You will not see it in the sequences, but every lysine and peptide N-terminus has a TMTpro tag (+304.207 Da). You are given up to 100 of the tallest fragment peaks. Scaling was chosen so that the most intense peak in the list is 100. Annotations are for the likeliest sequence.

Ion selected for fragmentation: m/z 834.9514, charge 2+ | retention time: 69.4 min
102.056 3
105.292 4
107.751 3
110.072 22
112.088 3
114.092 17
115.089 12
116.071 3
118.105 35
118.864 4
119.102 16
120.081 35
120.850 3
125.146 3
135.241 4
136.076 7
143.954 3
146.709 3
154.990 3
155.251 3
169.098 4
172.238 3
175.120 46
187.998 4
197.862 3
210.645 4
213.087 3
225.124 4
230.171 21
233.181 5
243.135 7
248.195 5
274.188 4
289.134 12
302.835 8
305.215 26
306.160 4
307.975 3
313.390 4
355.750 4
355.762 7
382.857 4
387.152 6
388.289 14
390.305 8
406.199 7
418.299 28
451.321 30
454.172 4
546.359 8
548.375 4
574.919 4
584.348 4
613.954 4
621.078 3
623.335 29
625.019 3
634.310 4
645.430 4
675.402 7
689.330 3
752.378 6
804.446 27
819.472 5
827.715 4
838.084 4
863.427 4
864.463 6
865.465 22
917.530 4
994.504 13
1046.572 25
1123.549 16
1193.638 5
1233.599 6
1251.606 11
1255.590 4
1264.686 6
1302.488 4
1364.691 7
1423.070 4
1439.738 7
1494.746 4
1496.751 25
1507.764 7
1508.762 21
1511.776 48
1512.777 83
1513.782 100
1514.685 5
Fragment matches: 175.120 -> y1 | 306.160 -> y2 | 623.335 -> y5 | 752.378 -> y6 | 865.465 -> y7 | 994.504 -> y8 | 1123.549 -> y9 | 1251.606 -> y10 | 418.299 -> b1 | 546.359 -> b2 | 675.402 -> b3 | 804.446 -> b4 | 917.530 -> b5 | 1046.572 -> b6 | 1193.638 -> b7 | 1264.686 -> b8 | 289.134 -> y2-NH3 | 1233.599 -> y10-H2O | 390.305 -> a1 | 387.152 -> QEE internal | 102.056 -> Imm-E | 112.088 -> Imm-R-NH3 | 120.081 -> Imm-F | 305.215 -> tag ion
Peptide call: LQEELEFAVMR
Probability correct: 99%
Elemental formula: C68[13C]7H122N16[15N]2O22S
Precursor mass error: +0.3 ppm
Share of listed intensity explained: 35%
Backbone bonds with an ion: 10 of 10
Taxon: Mus musculus
Neutral mass: 1667.888 Da

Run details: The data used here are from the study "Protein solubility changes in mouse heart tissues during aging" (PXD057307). The sample material stems from Mus musculus. Tissue fractions run on short SDS gels, in-gel trypsin digestion, 18-plex TMT labeling, pooled, basic pH reverse phase fractionation, nano C18 90 min gradient, Q Exactive HF data-dependent acquisition with HCD. Sample conditions: material: heart tissue; fraction: 31. The proteins underwent trypsin digestion. The mass spectrometer used was Q Exactive HF, with HCD as the fragmentation method.